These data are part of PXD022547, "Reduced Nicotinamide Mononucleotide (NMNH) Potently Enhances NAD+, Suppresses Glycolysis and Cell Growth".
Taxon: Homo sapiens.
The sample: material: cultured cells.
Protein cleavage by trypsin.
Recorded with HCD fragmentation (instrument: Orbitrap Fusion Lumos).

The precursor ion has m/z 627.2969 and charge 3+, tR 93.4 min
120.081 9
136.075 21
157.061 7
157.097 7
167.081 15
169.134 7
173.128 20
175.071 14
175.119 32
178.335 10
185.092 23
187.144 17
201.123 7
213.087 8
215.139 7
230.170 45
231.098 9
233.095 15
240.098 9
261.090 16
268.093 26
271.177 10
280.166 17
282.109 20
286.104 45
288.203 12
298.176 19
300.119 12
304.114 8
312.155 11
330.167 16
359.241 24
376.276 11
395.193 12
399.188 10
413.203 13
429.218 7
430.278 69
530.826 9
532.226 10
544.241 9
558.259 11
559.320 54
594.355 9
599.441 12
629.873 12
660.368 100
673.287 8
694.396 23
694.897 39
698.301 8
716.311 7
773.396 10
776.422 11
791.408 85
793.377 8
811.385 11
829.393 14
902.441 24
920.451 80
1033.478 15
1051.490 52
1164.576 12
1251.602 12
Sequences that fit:
1) DSTLDPSLMEMTEAALR 99%
Calculated mass: 1878.8703 Da | Bonds covered: 13 of 16 | Protein match: Alkaline phosphatase, placental type (ALPP, P05187) | Species: Homo sapiens | Precursor neutral mass: 1878.869 Da | Residues whose order the peaks leave open: D1-T3, L4-D5
Interpreted peaks: 660.368 -> y6+ | 791.408 -> y7+ | 920.451 -> y8+ | 430.278 -> y4+ | 559.320 -> y5+ | 1051.490 -> y9+ | 286.104 -> b3-H2O+ | 175.119 -> y1+ | 902.441 -> y8-H2O+ | 359.241 -> y3+ | 185.092 -> PS internal | 173.128 -> SL-CO internal | 282.109 -> DPS-H2O internal | 298.176 -> PSL internal | 280.166 -> y5++ | 187.144 -> TL-CO internal | 330.167 -> TLD internal | 261.090 -> ME internal | 167.081 -> PS-H2O internal | 233.095 -> MT internal | 1033.478 -> y9-H2O+ | 175.071 -> a2+ | 829.393 -> b8+ | 413.203 -> LDPS internal | 300.119 -> DPS internal | 1164.576 -> y10+ | 1251.602 -> y11+ | 288.203 -> y2+ | 558.259 -> PSLME internal | 811.385 -> b8-H2O+ | 312.155 -> TLD-H2O internal | 532.226 -> b5+ | 773.396 -> y7-H2O+ | 399.188 -> b4-H2O+ | 271.177 -> y2-NH3+ | 231.098 -> TE internal | 698.301 -> b7-H2O+ | 304.114 -> b3+ | 213.087 -> DP internal | 716.311 -> b7+ | 201.123 -> SL internal | 157.097 -> PS-CO internal | 215.139 -> TL internal | 429.218 -> PSLM internal